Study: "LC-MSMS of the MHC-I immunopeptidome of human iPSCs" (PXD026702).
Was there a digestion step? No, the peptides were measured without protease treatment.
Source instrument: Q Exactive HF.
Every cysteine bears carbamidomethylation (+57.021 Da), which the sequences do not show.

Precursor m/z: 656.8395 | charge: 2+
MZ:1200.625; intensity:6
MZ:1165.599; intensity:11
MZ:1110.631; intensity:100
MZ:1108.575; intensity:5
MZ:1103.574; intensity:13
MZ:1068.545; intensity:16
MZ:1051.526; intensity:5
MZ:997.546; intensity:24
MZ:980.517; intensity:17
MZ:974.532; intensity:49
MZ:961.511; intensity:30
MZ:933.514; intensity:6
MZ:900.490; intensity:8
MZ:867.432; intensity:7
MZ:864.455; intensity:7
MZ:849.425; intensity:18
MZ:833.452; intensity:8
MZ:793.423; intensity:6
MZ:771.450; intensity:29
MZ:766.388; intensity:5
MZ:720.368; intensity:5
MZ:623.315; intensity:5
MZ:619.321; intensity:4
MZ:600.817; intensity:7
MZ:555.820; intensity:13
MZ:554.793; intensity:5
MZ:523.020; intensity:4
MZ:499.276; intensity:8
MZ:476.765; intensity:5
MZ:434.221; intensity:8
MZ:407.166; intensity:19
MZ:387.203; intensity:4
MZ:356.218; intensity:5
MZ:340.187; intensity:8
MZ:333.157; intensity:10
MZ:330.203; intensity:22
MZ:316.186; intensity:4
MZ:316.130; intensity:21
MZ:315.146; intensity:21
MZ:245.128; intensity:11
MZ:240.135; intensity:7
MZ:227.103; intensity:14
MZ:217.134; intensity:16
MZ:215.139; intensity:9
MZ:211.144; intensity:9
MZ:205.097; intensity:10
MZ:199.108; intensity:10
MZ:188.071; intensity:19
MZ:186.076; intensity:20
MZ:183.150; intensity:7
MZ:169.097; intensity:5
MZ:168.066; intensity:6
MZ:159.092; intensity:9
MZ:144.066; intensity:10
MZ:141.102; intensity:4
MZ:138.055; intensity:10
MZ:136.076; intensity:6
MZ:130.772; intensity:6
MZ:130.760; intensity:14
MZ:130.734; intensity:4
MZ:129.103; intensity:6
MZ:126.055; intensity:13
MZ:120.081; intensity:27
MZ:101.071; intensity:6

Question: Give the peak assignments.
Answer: 205.097 is y1 +W, 333.157 is y2 +Q, 1068.545 is y9, 1165.599 is y10 +P, 245.128 is b2 +FP, 387.203 is b4 +AA, 766.388 is b7 +IEH, 867.432 is b8 +T, 434.221 is b8++, 980.517 is b9 +I, 1108.575 is b10 +Q, 554.793 is b10++, 315.146 is y2-H2O, 316.130 is y2-NH3, 1051.526 is y9-NH3, 849.425 is b8-H2O, 217.134 is a2, 240.135 is int PAA, 619.321 is int PAAIEH, 101.071 is Imm-Q, 120.081 is Imm-F, 159.092 is Imm-W

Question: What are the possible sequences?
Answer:
1. FPAAIEHTIQW | 99%